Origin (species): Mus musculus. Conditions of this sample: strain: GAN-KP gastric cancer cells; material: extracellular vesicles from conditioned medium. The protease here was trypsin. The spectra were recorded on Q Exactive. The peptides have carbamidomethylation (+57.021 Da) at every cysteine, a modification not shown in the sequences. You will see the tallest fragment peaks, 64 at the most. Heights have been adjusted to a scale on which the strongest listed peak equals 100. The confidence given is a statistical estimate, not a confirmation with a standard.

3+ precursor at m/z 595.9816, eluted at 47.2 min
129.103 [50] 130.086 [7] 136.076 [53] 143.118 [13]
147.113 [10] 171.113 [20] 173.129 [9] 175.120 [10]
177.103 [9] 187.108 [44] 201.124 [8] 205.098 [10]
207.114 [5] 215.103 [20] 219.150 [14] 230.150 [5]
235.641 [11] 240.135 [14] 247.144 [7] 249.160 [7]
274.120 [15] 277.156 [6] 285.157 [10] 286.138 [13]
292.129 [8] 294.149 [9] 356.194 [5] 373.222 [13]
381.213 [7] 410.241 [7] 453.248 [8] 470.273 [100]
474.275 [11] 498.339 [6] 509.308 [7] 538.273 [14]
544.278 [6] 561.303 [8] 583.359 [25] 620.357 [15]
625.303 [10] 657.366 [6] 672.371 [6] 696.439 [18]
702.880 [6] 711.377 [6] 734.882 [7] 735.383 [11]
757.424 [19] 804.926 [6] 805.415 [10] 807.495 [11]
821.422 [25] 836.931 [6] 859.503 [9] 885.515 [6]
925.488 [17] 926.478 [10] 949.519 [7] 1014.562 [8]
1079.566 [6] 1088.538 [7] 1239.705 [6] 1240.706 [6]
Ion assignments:
y1-H2O 129.103
y1-NH3 130.086
a2 143.118
y1 147.113
b2 171.113
y2-CH4SO 230.150
y2 294.149
y4-CH4SO 474.275
y4 538.273
y5-CH4SO 561.303
y5 625.303
y13-CH4SO 2+ 702.880
y13 2+ 734.882
y13 2+ isotope 735.383
y7-CH4SO 757.424
y15-CH4SO 2+ 804.926
y7 821.422
y15 2+ 836.931
y8 949.519
y9-CH4SO 1014.562
Possible identities:
  LGFGSFVEKPVSPFM(ox)K	0.99
Molecular formula: C85H128N18O22S
Calculated mass: 1784.9171 Da
Error: +3.3 ppm
Backbone bonds with an ion: 9 of 15
Protein's organism: Mus musculus